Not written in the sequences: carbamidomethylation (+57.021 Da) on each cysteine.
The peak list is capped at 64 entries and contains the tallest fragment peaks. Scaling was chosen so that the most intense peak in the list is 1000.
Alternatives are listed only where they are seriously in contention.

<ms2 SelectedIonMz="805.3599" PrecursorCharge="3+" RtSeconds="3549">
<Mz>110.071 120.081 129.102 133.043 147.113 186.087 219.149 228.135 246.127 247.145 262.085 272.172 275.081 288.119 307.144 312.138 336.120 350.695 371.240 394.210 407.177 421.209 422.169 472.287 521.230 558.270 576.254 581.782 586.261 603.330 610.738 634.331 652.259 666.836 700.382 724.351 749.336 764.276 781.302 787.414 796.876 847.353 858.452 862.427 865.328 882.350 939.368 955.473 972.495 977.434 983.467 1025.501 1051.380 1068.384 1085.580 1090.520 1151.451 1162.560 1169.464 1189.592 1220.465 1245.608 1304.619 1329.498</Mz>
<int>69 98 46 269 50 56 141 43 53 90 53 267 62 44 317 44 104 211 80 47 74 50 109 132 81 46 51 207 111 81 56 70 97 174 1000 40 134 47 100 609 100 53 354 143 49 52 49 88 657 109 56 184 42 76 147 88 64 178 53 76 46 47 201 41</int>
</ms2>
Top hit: VFCNMETGETCINASPMTVPR 0.99
Formula: C99H160N28O34S4
Monoisotopic mass: 2413.0535 Da
Share of listed intensity explained: 63%
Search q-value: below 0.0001
Stretches of unproven order: V1-F2, N4-M5, E9-T10, P20-R21
Peak annotations:
m/z 120.08: immonium F
m/z 133.04: immonium C(cam)
m/z 186.09: int. NA
m/z 219.15: a_2
m/z 228.14: y_4-NH3++
m/z 247.15: b_2
m/z 262.09: int. TC
m/z 272.17: y_2
m/z 275.08: int. CN
m/z 288.12: int. ETG
m/z 350.70: y_6++
m/z 371.24: y_3
m/z 394.21: y_7++
m/z 407.18: b_3
m/z 472.29: y_4
m/z 603.33: y_5
m/z 652.26: b_5
m/z 700.38: y_6
m/z 764.28: b_6-NH3
m/z 781.30: b_6
m/z 787.41: y_7
m/z 858.45: y_8
m/z 865.33: b_7-NH3
m/z 882.35: b_7
m/z 939.37: b_8
m/z 955.47: y_9-NH3
m/z 972.50: y_9
m/z 1051.38: b_9-NH3
m/z 1085.58: y_10
m/z 1151.45: b_10-H2O
m/z 1169.46: b_10
m/z 1245.61: y_11
m/z 1329.50: b_11
Likely interfering peptide: YDGIHYLDIVDCK (2+, m/z 805.88): y_1 147.11, y_2 307.14, b_3 336.12, y_3 422.17, b_5 586.26, b_8 977.43, y_8 1025.50, b_9 1090.52, y_9 1162.56, b_10 1189.59, b_11 1304.62

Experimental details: Material from Mus musculus was analysed. Recorded for this sample: material: primary myoblasts; genotype: floxed control (Tnf flox); time: 2 days differentiation; extract: nuclear protein fraction. Proteolysis: trypsin. Which instrument and fragmentation? Orbitrap Exploris 480 and HCD.